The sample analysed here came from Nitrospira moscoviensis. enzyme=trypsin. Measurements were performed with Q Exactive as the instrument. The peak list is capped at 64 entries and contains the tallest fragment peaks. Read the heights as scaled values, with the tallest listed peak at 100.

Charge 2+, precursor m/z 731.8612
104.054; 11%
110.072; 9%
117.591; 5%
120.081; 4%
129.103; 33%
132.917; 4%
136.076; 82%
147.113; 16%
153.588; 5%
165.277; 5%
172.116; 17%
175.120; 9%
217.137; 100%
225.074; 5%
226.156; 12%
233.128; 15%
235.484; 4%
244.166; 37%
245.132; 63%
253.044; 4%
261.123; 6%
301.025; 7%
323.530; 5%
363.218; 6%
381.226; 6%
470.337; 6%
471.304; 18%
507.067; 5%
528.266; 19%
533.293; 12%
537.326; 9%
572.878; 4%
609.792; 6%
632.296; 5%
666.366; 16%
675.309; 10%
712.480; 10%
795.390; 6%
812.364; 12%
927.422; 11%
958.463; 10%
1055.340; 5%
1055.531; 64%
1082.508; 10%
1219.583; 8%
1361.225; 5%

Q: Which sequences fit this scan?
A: MLYPYEERHPK
Match confidence: 0.99

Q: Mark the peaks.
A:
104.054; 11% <imm(M)>
110.072; 9% <imm(H)>
117.591; 5% <n/a>
120.081; 4% <n/a>
129.103; 33% <y1-H2O>
132.917; 4% <n/a>
136.076; 82% <imm(Y)>
147.113; 16% <y1>
153.588; 5% <n/a>
165.277; 5% <n/a>
172.116; 17% <n/a>
175.120; 9% <n/a>
217.137; 100% <a2>
225.074; 5% <n/a>
226.156; 12% <y2-H2O>
233.128; 15% <internal-YP-CO>
235.484; 4% <n/a>
244.166; 37% <y2>
245.132; 63% <b2>
253.044; 4% <n/a>
261.123; 6% <internal-YP>
301.025; 7% <n/a>
323.530; 5% <n/a>
363.218; 6% <n/a>
381.226; 6% <y3>
470.337; 6% <n/a>
471.304; 18% <n/a>
507.067; 5% <n/a>
528.266; 19% <y8 2+>
533.293; 12% <n/a>
537.326; 9% <y4>
572.878; 4% <n/a>
609.792; 6% <y9 2+>
632.296; 5% <n/a>
666.366; 16% <y5>
675.309; 10% <internal-PYEER>
712.480; 10% <n/a>
795.390; 6% <n/a>
812.364; 12% <internal-PYEERH>
927.422; 11% <n/a>
958.463; 10% <y7>
1055.340; 5% <n/a>
1055.531; 64% <y8>
1082.508; 10% <b8>
1219.583; 8% <n/a>
1361.225; 5% <n/a>